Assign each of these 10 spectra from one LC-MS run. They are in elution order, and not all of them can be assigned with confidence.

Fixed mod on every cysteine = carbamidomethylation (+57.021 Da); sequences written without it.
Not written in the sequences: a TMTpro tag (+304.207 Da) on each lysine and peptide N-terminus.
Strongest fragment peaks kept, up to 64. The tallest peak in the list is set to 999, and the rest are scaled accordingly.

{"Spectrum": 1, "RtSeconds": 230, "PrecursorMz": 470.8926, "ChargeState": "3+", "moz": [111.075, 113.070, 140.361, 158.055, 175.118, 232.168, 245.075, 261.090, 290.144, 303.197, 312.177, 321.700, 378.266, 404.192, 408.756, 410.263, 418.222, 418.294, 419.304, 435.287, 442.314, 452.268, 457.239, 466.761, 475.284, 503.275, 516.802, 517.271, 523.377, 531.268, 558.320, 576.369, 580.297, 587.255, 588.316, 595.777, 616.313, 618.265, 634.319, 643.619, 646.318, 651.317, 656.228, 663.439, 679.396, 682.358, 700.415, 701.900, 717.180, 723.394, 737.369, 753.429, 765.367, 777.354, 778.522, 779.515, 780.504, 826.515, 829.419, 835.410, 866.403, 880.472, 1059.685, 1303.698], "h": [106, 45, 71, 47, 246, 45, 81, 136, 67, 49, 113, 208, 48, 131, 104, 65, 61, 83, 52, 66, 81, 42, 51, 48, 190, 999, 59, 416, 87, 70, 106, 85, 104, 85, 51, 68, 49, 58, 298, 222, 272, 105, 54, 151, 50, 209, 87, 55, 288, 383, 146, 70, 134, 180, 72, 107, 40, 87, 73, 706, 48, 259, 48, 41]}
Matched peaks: 175.118 = y1; 290.144 = y2; 404.192 = y3; 517.271 = y4; 616.313 = b3-H2O; 634.319 = b3; 646.318 = y5; 737.369 = a4; 765.367 = b4; 777.354 = y6
Sequences that fit:
1) AE[Dehydrated]M[Oxidation]MELNDR, probability 90%

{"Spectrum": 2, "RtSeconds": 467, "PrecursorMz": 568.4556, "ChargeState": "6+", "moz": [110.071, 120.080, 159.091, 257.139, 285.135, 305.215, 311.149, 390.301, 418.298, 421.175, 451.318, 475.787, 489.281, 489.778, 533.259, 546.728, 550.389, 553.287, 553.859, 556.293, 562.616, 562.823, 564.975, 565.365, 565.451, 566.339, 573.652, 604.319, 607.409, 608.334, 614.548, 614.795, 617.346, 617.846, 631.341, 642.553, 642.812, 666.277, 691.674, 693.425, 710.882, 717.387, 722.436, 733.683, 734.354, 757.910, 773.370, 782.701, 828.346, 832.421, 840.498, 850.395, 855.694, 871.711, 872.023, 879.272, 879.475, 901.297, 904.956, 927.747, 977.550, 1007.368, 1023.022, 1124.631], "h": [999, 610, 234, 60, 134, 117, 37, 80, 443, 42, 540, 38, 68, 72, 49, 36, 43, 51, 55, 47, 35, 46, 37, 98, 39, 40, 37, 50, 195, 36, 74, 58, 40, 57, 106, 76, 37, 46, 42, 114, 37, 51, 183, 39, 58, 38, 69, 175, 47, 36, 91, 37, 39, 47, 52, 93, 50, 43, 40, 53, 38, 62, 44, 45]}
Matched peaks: 110.071 = H immonium; 120.080 = F immonium; 159.091 = W immonium; 257.139 = internal FH-CO; 285.135 = internal FH; 305.215 = whole tag; 390.301 = a1; 418.298 = b1; 451.318 = y1; 489.281 = b5^2; 489.778 = b5^2+i; 550.389 = y2; 565.365 = b2; 565.451 = prec-NH3^6; 607.409 = y3; 631.341 = b7^2; 691.674 = b14^3; 693.425 = b3; 722.436 = y4; 782.701 = b17^3; 840.498 = b4; 977.550 = b5; 1124.631 = b6
Sequences that fit:
1) LFQFHFHWGSTNEHGSEHTVDGVK at M+1, probability 98%

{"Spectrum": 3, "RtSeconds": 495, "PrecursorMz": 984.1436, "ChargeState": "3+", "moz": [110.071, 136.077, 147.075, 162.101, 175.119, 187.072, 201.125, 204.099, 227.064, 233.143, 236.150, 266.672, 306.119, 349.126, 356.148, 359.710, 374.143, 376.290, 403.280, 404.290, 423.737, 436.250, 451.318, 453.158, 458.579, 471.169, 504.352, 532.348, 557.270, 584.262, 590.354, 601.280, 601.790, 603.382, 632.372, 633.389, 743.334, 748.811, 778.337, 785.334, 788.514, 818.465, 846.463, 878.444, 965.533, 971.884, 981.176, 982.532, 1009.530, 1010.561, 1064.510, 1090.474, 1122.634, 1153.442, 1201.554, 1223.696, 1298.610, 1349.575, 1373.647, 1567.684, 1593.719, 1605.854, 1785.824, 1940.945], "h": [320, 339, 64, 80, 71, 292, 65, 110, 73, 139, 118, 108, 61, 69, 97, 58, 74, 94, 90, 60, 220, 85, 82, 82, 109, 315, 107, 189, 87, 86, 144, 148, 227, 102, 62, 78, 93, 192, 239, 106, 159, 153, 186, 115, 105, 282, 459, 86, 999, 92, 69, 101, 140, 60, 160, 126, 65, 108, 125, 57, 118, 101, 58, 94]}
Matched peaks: 110.071 = H immonium; 136.077 = Y immonium; 175.119 = y1; 356.148 = internal PEE; 376.290 = a1; 404.290 = b1; 504.352 = a2; 532.348 = b2; 584.262 = internal PEEDI; 603.382 = b3; 846.463 = b5; 1009.530 = b6; 1122.634 = b7
Sequences that fit:
1) VQADQYIPEEDIHGEMDTIERR at M+2, probability 70%

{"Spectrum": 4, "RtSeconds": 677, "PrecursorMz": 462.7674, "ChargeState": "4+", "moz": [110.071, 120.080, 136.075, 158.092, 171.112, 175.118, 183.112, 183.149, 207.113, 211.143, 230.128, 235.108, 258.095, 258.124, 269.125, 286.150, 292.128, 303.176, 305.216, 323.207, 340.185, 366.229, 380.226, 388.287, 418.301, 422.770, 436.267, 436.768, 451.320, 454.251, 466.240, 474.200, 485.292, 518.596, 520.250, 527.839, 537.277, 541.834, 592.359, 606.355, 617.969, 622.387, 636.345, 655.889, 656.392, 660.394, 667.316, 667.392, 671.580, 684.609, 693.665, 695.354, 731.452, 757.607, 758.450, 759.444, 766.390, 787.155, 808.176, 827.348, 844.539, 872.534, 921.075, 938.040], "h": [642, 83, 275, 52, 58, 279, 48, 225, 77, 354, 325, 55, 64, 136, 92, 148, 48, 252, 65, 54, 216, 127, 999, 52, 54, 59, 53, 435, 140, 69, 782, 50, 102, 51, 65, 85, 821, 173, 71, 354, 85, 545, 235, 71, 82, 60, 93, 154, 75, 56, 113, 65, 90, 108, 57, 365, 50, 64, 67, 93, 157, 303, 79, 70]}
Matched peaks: 110.071 = H immonium; 120.080 = F immonium; 136.075 = Y immonium; 158.092 = y1-NH3; 171.112 = internal VA; 175.118 = y1; 183.149 = internal LP-CO; 207.113 = internal AY-CO; 211.143 = internal LP; 235.108 = internal AY; 286.150 = y2-NH3; 292.128 = internal YQ; 303.176 = y2; 305.216 = whole tag; 340.185 = internal PLE; 380.226 = b4^2; 418.301 = b1; 436.768 = b5^2; 466.240 = y3; 485.292 = b6^2; 520.250 = y4-NH3; 537.277 = y4; 541.834 = b7^2; 606.355 = b8^2; 622.387 = b3; 636.345 = y5; 655.889 = b9^2; 656.392 = b9^2+i; 731.452 = a4; 759.444 = b4; 872.534 = b5
Sequences that fit:
1) LGFHLPLEVAYQR at M+1, probability 99%

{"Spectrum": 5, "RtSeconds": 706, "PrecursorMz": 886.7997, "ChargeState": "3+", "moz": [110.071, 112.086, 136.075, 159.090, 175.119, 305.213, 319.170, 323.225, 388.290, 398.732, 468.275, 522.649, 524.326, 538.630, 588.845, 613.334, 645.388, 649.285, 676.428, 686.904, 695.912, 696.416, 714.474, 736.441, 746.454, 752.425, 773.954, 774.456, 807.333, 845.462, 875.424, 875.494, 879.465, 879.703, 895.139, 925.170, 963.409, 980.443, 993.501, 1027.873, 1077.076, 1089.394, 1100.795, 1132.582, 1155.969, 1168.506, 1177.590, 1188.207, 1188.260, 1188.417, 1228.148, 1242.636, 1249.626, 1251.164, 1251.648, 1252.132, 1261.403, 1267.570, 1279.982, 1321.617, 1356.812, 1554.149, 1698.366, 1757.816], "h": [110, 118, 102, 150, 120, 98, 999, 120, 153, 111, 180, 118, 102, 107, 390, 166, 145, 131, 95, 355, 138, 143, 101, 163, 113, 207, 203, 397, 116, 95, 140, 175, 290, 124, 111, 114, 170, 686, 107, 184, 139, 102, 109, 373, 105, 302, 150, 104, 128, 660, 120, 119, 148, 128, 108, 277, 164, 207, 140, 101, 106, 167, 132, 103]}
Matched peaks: 112.086 = R-NH3 immonium; 136.075 = Y immonium; 175.119 = y1; 305.213 = whole tag; 319.170 = y3; 468.275 = b1; 524.326 = b3^2; 588.845 = b4^2; 645.388 = b5^2; 649.285 = y7; 686.904 = b6-H2O^2; 695.912 = b6^2; 696.416 = b6^2+i; 736.441 = b7-H2O^2; 773.954 = b8^2; 774.456 = b8^2+i; 963.409 = y10-NH3; 980.443 = y10; 1077.076 = b14^2; 1168.506 = y12; 1267.570 = y13; 1757.816 = y17
Sequences that fit:
1) YKFEITVGMPFSSGADGSR at M+1, probability 99%

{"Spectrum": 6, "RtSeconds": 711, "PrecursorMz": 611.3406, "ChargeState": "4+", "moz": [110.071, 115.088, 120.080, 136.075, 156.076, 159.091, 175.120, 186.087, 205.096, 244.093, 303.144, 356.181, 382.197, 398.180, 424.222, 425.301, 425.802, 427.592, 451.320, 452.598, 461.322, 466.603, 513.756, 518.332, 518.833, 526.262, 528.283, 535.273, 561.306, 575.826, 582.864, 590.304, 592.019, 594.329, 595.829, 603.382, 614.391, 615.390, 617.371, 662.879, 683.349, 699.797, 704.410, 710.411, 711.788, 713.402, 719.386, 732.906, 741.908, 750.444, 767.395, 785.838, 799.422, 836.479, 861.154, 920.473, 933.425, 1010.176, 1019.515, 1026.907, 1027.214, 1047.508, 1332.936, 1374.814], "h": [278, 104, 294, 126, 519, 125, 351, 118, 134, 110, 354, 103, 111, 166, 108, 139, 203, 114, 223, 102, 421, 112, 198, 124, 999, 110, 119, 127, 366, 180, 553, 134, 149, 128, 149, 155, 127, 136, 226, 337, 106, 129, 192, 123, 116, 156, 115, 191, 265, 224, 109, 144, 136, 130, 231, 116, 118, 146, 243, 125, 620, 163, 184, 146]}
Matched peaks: 110.071 = H immonium; 120.080 = F immonium; 156.076 = y1; 303.144 = y2; 424.222 = y7^2; 425.802 = b2^2; 461.322 = b3^2; 518.833 = b4^2; 582.864 = b5^2; 662.879 = b6^2; 713.402 = b7^2; 719.386 = y6; 732.906 = b8-H2O^2; 741.908 = b8^2
Sequences that fit:
1) KLADQCTGLQGFLVFH, probability 99%

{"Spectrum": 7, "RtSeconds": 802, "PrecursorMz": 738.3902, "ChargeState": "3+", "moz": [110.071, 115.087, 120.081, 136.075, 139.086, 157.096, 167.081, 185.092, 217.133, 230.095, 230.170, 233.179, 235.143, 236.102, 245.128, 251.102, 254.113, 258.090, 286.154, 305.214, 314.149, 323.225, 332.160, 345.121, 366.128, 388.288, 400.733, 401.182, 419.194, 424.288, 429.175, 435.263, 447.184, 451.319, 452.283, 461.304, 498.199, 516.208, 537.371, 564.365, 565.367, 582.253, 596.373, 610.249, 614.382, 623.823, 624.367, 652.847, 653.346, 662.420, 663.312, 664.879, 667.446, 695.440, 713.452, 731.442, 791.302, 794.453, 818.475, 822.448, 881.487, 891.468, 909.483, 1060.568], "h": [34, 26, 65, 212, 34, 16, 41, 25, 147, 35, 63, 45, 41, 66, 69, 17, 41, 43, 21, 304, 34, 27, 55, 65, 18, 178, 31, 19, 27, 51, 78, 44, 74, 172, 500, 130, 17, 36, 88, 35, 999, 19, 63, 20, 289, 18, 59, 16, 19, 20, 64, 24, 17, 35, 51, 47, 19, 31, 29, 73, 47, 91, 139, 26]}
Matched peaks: 120.081 = F immonium; 136.075 = Y immonium; 157.096 = internal SP-CO; 167.081 = internal SP-H2O; 185.092 = internal SP; 217.133 = internal PF-CO; 230.095 = internal PC-CO; 245.128 = internal PF; 258.090 = internal PC; 305.214 = whole tag; 314.149 = internal PFS[Dehydrated]; 332.160 = internal SPF; 345.121 = internal PCS; 401.182 = internal SPFS[Dehydrated]; 424.288 = a1; 429.175 = internal PFS[Dehydrated]D; 447.184 = internal S[Dehydrated]DYV; 451.319 = y1; 452.283 = b1; 537.371 = a2; 565.367 = b2; 596.373 = y2-H2O; 614.382 = y2; 652.847 = y8^2; 653.346 = y8^2+i; 662.420 = b3; 695.440 = y3-H2O; 713.452 = y3; 794.453 = a4; 822.448 = b4; 881.487 = a5; 891.468 = b5-H2O; 909.483 = b5; 1060.568 = y6
Sequences that fit:
1) FIPCSPFS[Dehydrated]DYVYK, probability 50%
2) FIPCSPFSD[Dehydrated]YVYK, probability 40%

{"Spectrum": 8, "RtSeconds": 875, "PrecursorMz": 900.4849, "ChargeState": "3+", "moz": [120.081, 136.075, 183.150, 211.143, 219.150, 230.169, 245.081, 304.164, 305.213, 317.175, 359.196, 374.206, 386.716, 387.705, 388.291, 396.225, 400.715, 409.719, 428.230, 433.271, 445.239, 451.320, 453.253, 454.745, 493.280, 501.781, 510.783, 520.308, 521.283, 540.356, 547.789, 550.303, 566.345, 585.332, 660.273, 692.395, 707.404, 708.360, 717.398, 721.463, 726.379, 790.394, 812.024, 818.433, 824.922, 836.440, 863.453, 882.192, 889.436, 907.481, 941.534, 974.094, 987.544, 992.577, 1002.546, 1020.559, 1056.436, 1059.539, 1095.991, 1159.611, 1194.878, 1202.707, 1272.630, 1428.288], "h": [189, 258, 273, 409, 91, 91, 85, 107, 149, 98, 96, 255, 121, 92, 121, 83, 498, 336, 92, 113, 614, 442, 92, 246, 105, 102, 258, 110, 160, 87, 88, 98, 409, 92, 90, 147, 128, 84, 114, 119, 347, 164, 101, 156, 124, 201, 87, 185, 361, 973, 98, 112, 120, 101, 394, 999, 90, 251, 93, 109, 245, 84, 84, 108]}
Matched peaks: 120.081 = F immonium; 136.075 = Y immonium; 183.150 = internal LP-CO; 211.143 = internal LP; 304.164 = internal FVG; 305.213 = whole tag; 374.206 = internal PLY; 433.271 = b1; 451.320 = y1; 520.308 = b2; 566.345 = y2; 708.360 = y3-H2O; 726.379 = y3; 818.433 = b6-H2O; 836.440 = b6; 889.436 = y4; 907.481 = b7; 1002.546 = b8-H2O; 1020.559 = b8; 1059.539 = y6
Sequences that fit:
1) QSGGTTALPLYFVGLYCDK at M+1, probability 99%

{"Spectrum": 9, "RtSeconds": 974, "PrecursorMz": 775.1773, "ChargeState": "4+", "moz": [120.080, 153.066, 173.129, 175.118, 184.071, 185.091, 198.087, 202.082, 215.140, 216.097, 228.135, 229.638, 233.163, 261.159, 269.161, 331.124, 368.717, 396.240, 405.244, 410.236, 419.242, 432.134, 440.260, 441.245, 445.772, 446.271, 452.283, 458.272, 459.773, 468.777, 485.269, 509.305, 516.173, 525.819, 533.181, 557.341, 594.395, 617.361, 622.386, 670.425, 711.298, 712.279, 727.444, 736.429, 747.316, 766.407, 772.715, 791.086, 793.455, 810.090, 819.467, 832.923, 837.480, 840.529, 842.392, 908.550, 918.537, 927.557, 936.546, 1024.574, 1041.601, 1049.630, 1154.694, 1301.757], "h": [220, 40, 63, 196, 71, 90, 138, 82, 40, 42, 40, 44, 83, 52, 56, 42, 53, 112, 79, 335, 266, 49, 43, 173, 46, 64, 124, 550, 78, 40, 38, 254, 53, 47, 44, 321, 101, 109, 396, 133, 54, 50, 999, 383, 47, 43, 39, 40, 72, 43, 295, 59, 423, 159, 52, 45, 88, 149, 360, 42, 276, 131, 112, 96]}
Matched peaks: 120.080 = F immonium; 175.118 = y1; 184.071 = internal NS-H2O; 185.091 = internal PS; 198.087 = internal NT-H2O; 202.082 = internal NS; 215.140 = internal LT; 216.097 = internal NT; 228.135 = internal LN; 229.638 = y4^2; 233.163 = internal LF-CO; 261.159 = internal LF; 331.124 = internal TDN; 432.134 = internal DNSD; 440.260 = y4-H2O; 441.245 = y4-NH3; 452.283 = b1; 458.272 = y4; 509.305 = b2; 557.341 = y5; 594.395 = a3; 622.386 = b3; 670.425 = y6; 727.444 = y7; 736.429 = b4; 819.467 = b5-H2O; 837.480 = b5; 840.529 = y8; 908.550 = a6; 918.537 = b6-H2O; 927.557 = y9; 936.546 = b6; 1024.574 = y10-NH3; 1041.601 = y10; 1049.630 = b7; 1154.694 = y11; 1301.757 = y12
Sequences that fit:
1) FGLNTVLTTDNSDLFINSIGIVPSVR at M+1, probability 99%

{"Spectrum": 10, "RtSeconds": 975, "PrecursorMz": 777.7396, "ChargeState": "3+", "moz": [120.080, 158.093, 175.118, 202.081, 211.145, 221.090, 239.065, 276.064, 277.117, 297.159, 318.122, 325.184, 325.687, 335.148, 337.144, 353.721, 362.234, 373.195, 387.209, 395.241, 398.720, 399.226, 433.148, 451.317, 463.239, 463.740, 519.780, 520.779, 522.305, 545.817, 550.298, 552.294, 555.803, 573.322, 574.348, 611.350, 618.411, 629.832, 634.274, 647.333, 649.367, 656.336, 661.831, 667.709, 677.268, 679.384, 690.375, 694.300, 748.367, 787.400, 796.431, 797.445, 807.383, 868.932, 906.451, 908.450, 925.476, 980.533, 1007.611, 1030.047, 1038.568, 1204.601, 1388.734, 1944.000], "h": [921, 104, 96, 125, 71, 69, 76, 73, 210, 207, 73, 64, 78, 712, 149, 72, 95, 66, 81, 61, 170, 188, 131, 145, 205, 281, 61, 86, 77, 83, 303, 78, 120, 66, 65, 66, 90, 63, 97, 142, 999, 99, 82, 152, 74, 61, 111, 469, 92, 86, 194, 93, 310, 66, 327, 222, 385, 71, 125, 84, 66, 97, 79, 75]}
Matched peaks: 120.080 = F immonium; 158.093 = y1-NH3; 175.118 = y1; 202.081 = internal NS; 211.145 = internal LP; 276.064 = internal DC; 277.117 = internal FE; 318.122 = y2-NH3; 335.148 = y2; 362.234 = b1; 433.148 = y3-NH3; 522.305 = a3; 550.298 = b3; 649.367 = b4; 677.268 = y5-NH3; 694.300 = y5; 796.431 = b5; 807.383 = y6; 906.451 = y7; 925.476 = b6; 1038.568 = b7
Sequences that fit:
1) GGMVFELANSIVLPFDCR at M+2, probability 98%

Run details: The sample derives from Homo sapiens. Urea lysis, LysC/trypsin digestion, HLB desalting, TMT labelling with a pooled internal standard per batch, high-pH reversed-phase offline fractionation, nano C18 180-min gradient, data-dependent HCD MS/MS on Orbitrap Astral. Conditions of this sample: run type: fraction series; material: spinal cord tissue; extract: high-pH reversed-phase peptide fraction; fraction: 28. Digested with trypsin. MS2 spectra: HCD, acquired on Orbitrap Astral.